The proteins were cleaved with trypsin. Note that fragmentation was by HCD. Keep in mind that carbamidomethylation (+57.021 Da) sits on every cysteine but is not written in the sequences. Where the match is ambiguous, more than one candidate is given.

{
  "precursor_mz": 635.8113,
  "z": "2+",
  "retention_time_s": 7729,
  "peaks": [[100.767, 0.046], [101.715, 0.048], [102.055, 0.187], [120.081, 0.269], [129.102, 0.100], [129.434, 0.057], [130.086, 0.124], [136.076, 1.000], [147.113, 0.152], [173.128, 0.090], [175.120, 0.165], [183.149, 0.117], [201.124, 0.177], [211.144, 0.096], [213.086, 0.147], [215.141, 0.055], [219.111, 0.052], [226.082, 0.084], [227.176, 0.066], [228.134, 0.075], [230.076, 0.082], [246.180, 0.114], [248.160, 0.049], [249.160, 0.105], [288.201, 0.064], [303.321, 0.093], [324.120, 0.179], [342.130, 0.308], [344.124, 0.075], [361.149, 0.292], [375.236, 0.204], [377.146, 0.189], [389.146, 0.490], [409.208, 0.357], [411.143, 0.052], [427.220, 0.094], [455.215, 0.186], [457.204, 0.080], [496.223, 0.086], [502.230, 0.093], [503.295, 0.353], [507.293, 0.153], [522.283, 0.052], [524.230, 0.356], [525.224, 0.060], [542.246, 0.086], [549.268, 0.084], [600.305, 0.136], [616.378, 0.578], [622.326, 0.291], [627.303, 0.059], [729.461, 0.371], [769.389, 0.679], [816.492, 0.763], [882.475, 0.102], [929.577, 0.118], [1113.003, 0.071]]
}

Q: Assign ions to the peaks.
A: {"imm(F)": 120.081, "y1-18": 129.102, "y1-17": 130.086, "imm(Y)": 136.076, "y1": 147.113, "b2": 226.082, "y2": 246.180, "a3": 361.149, "int FDN": 377.146, "b3": 389.146, "b4": 502.230, "y4": 507.293, "y5": 622.326, "precursor-17(2+)": 627.303, "y6": 769.389, "y7": 882.475}

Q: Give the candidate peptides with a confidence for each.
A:
- [Gln->pyro-Glu]-QNYLFDNFVK (99%)

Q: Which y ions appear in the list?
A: y1, y2, y4, y5, y6 and y7.

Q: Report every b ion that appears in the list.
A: b2, b3 and b4.